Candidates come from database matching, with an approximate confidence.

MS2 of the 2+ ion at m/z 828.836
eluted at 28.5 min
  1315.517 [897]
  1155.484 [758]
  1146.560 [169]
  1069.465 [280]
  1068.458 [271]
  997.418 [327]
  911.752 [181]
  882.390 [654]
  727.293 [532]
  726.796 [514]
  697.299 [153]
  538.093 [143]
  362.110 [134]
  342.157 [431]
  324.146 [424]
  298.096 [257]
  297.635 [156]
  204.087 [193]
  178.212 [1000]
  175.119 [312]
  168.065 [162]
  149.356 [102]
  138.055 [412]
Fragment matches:
175.119,y1 +R
882.390,y7
997.418,y8 +D
1068.458,y9 +A
1155.484,y10 +S
1315.517,y11 +C[Carbamidomethyl]
726.796,y12^2+ +H
342.157,b3 +GFH
324.146,b3-H2O
298.096,internal HC[Carbamidomethyl]
727.293,y12^2+ isotope
1069.465,y9 isotope
Ranking:
* GFHC[Carbamidomethyl]SADGQSC[Carbamidomethyl]FQR (confident)
Explained intensity: 67%
Bond coverage: 7 of 13
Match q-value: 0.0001

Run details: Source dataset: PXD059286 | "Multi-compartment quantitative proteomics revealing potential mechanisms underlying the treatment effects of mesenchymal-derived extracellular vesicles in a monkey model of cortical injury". Sampled organism(s): Macaca mulatta. Experimental condition: material: depleted plasma; health: cortical injury of primary motor cortex; time: 14 days after injury (before second infusion). The digest was prepared with trypsin. The mass spectrometer used was Orbitrap Fusion Lumos, with HCD as the fragmentation method.